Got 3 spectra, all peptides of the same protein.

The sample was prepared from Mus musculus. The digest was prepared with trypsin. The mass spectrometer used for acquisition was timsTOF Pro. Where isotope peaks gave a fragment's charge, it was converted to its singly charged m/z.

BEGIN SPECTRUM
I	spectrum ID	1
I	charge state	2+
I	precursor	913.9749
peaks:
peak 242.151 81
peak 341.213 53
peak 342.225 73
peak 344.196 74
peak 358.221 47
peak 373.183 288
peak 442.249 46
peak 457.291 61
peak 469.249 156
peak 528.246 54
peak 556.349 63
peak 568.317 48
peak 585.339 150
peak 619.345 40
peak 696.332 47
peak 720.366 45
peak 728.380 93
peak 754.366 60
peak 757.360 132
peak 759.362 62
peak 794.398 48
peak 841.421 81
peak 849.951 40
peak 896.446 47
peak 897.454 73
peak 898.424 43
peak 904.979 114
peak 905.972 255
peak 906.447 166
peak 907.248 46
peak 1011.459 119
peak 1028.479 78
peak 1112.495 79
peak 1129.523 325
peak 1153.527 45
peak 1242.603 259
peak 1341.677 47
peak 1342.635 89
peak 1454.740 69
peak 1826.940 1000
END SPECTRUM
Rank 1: QLMIVITDGVSHDRDK
Confidence in the match: 99%
Other candidates: none
Explained peaks:
y6 757.36
y9 1028.48
y10 1129.52
y11 1242.60
y12 1341.68
y13 1454.74
y15(2+) 849.95
b2 242.15
b3 373.18
b5 585.34
y9-NH3 1011.46
y10-NH3 1112.50
y15-NH3(2+) 841.42
b4-NH3 469.25
b5-NH3 568.32
p-H2O(2+) 904.98
p 1826.94

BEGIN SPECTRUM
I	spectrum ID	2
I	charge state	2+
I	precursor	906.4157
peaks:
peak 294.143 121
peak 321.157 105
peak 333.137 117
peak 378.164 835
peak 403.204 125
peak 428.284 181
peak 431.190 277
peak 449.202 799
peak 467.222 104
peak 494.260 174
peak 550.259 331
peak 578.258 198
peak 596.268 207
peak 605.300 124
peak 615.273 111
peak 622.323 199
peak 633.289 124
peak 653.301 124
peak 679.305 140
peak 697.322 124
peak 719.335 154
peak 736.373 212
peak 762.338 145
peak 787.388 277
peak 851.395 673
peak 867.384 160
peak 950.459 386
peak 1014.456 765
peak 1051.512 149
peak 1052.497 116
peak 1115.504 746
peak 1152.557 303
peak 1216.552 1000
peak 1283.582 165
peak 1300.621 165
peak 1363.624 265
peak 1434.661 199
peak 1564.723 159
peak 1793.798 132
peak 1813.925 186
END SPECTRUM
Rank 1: TEFAFTTYDNQSIM(+15.99)K
Confidence in the match: 99%
Other candidates: none
Explained peaks:
y2 294.14
y4 494.26
y5 622.32
y6 736.37
y7 851.40
y8 1014.46
y9 1115.50
y10 1216.55
y11 1363.62
y12 1434.66
b3 378.16
b4 449.20
b5 596.27
b6 697.32
y5-NH3 605.30
y6-NH3 719.34
y8-CH4SO 950.46
y9-CH4SO 1051.51
y10-CH4SO 1152.56
y13-NH3 1564.72
b4-H2O 431.19
b5-H2O 578.26
b6-H2O 679.31

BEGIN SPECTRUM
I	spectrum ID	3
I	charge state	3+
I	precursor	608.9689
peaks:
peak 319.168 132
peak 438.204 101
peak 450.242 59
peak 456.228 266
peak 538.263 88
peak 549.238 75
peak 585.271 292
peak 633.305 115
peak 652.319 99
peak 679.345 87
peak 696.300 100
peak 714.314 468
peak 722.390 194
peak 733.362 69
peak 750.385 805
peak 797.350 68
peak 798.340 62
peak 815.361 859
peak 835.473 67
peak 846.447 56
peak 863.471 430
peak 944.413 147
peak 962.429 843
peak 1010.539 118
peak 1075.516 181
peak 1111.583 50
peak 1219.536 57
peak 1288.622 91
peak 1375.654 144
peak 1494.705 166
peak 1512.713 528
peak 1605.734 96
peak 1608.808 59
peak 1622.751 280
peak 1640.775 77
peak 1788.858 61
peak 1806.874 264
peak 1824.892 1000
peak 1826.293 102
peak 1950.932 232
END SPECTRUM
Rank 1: ALQHSNVLFTEEHGSR
Confidence in the match: 99%
Other candidates: none
Explained peaks:
y3 319.17
y4 456.23
y5 585.27
y6 714.31
y7 815.36
y8 962.43
y9 1075.52
y9(2+) 538.26
y11 1288.62
y12 1375.65
y13 1512.71
y14 1640.78
b4 450.24
b7 750.39
b8 863.47
b9 1010.54
b10 1111.58
y6-H2O 696.30
y7-H2O 797.35
y7-NH3 798.34
y8-H2O 944.41
y13-H2O 1494.71
y14-H2O 1622.75
b6-H2O 633.31
b7-NH3 733.36
b8-NH3 846.45
a7 722.39
a8 835.47
p 1824.89
int. HSNV 438.20

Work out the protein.
Collagen alpha-5(VI) chain (Col6a5, A6H584).